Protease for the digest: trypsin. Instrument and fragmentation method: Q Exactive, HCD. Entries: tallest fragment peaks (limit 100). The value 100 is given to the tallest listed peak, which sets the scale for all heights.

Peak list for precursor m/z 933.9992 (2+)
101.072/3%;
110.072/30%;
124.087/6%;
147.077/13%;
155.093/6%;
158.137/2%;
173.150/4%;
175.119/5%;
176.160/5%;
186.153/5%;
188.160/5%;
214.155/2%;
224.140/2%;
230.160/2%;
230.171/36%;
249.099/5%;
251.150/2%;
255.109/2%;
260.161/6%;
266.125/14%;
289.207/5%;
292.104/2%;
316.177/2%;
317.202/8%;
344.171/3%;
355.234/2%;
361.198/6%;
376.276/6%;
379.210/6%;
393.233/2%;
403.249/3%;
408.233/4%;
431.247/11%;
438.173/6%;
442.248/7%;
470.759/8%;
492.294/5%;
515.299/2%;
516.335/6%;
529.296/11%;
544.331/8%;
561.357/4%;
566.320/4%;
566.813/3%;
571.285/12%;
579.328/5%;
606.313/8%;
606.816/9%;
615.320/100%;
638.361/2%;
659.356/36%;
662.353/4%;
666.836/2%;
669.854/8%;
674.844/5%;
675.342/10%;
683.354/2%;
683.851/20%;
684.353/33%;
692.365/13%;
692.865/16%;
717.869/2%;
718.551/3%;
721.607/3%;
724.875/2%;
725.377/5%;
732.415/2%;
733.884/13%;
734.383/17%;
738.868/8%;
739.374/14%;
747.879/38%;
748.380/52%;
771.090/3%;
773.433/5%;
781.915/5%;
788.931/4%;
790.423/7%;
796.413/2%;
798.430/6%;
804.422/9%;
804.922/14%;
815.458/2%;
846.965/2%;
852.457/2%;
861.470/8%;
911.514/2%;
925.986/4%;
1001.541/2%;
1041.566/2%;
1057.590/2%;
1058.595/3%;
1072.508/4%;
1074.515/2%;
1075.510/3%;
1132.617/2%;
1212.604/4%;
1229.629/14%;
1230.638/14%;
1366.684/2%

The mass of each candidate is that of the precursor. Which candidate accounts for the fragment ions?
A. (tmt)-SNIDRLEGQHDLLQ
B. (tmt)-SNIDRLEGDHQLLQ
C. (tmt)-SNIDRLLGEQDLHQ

(tmt)-SNIDRLEGDHQLLQ, candidate B. Ion matches (b and y): 11 for A, 16 for B and 6 for C.

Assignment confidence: firm
Identified fragments: 101.072 is imm. Q; 110.072 is imm. H; 147.077 is y1; 230.171 is intact tag; 260.161 is y2; 266.125 is internal-HQ; 289.207 is a1; 317.202 is b1; 355.234 is y3-H2O; 379.210 is internal-HQL; 403.249 is a2; 431.247 is b2; 438.173 is internal-GDHQ; 492.294 is internal-HQLL; 516.335 is a3; 529.296 is b7^2+; 544.331 is b3; 606.313 is b9-H2O^2+; 606.816 is b9-H2O^2+ isotope; 615.320 is b9^2+; 638.361 is y5; 659.356 is b4; 674.844 is b10-H2O^2+; 675.342 is b10-NH3^2+; 683.851 is b10^2+; 738.868 is b11-H2O^2+; 747.879 is b11^2+; 748.380 is b11^2+ isotope; 798.430 is b5-NH3; 804.422 is b12^2+; 804.922 is b12^2+ isotope; 815.458 is b5; 852.457 is b13-NH3^2+; 911.514 is b6-NH3; 1057.590 is b7; 1058.595 is b7 isotope; 1212.604 is b9-NH3; 1229.629 is b9; 1230.638 is b9 isotope; 1366.684 is b10